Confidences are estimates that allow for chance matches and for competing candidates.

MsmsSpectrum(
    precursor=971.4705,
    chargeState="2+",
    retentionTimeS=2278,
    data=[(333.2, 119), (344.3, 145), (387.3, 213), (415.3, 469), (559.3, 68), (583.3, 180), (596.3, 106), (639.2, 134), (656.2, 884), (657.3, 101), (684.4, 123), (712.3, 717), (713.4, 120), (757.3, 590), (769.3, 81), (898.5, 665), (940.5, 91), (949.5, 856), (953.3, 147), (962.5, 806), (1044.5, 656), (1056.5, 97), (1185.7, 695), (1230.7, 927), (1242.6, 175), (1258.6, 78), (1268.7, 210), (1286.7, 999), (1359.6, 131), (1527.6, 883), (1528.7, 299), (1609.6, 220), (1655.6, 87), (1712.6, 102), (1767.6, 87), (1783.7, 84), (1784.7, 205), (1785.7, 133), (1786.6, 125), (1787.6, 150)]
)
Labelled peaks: 333.2 is y3 +ASR, 559.3 is y5 +PE, 656.2 is y6 +P, 757.3 is y7 +T, 1044.5 is y10 +GTE, 1230.7 is y12 +GE, 1359.6 is y13 +E, 1527.6 is y15 +PA, 1655.6 is y17 +GA, 344.3 is b2 +[TMT6plex]-GG, 415.3 is b3 +A, 583.3 is b5 +PA, 712.3 is b6 +E, 769.3 is b7 +G, 898.5 is b8 +E, 1056.5 is b10 +GT, 1185.7 is b11 +E, 1286.7 is b12 +T, 1609.6 is b15 +PPE, 1767.6 is b17 +AS, 639.2 is y6-NH3, 1268.7 is b12-H2O, 387.3 is a3, 684.4 is a6, 1258.6 is a12, 962.5 is precursor-H2O++, 657.3 is y6 isotope, 713.4 is b6 isotope, 1528.7 is y15 isotope
Potential peptides:
1. [TMT6plex]-GGAPAEGEGTETPPEASR (prob. 0.99)
Modified residues: a TMT 6/10/11-plex tag on the N-terminus
Chemical formula: C77[13C]4H129N22[15N]O32
Theoretical neutral mass: 1940.9279 Da
Precursor error: -0.7 ppm
Explained intensity: 83%
Bond coverage: 13 of 17
Taxon: Mus musculus
Precursor neutral mass: 1940.926 Da
Residues the ladder does not order: P4-A5, G9-T10, P14-E15, A16-S17

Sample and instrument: The sample comes from Mus musculus. Cleavage enzyme: trypsin. MS/MS fragmentation: CID. The fragment scans are low resolution (about ±0.5 m/z).